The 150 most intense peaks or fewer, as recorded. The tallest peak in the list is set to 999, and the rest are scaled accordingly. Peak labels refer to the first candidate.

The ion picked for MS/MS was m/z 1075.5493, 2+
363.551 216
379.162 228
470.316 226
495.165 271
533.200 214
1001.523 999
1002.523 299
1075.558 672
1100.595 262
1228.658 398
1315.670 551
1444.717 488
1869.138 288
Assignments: 1001.52 = y9 | 1100.60 = y10 +V | 1228.66 = y12 +GA | 1315.67 = y13 +S | 1444.72 = y14 +E | 379.16 = b3 +QSY | 1002.52 = y9 isotope
Proposed peptides:
  QSYLTLESGAVPLLEDTASR (90%)
Explained intensity: 63%; Bond coverage: 6 of 19; Protein: Nesprin-2 (SYNE2, Q8WXH0); Organism: Homo sapiens; Precursor neutral mass: 2149.084 Da

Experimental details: organism=Homo sapiens. Conditions of this sample: material: retinal pigment epithelium, organelle-enriched fraction; clinical group: early AMD (Minnesota Grading System stage 2). Digestion enzyme: trypsin. Acquired on Orbitrap Fusion Lumos.